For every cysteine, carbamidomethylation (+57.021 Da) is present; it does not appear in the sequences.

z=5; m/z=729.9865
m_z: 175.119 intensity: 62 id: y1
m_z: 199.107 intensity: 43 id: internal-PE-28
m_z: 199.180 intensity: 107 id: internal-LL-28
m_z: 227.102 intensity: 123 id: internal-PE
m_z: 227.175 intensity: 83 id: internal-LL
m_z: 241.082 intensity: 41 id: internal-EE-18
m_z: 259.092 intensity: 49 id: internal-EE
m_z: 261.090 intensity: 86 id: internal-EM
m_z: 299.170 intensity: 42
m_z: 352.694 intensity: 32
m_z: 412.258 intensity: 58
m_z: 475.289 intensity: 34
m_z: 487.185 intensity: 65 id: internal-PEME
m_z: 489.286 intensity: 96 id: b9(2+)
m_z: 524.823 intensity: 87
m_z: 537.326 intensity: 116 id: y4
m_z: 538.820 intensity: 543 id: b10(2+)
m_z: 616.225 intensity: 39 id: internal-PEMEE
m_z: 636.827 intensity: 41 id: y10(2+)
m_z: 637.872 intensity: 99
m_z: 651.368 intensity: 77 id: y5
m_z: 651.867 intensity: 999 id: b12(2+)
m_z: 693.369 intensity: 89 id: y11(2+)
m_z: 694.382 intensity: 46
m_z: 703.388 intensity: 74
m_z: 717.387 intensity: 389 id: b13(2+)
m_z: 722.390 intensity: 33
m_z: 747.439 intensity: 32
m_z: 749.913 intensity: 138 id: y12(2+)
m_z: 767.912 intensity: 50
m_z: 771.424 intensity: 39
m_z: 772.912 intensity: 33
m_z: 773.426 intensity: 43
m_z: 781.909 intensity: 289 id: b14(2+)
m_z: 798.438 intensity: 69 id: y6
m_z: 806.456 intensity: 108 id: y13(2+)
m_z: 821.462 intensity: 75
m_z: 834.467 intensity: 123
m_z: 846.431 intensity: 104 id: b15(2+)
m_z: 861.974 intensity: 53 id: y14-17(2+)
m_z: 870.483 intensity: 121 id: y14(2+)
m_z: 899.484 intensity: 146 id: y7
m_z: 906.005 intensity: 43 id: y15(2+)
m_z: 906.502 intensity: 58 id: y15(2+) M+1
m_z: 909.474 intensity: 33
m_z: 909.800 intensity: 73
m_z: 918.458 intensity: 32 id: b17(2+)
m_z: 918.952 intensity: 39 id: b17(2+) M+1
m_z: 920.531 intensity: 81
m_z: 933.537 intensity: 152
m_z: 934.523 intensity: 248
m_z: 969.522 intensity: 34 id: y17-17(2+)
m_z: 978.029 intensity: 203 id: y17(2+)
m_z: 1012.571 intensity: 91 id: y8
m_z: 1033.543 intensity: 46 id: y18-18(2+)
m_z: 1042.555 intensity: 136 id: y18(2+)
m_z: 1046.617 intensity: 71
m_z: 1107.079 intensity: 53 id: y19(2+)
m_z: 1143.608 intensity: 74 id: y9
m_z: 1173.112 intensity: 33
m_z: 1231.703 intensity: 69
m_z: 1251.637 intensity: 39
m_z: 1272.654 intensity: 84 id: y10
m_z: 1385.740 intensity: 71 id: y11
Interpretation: RGPRPVQSVVPEMEESGAQLLLEMLTFNPHKR
Est. probability: 99%
Modified residues: none | Elemental formula: C159H261N47O47S2 | Theoretical neutral mass: 3644.8919 Da | Backbone bonds with an ion: 19 of 31 | From protein: Cyclin-dependent kinase 4 (CDK4, P11802) | Location: 252-283 | Taxon: Homo sapiens | Neutral mass: 3644.896 Da | Stretches of unproven order: R1-V9, P11-E12, S16-G17, P29-K31

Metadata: The sample analysed here came from Homo sapiens. Fragmented by HCD.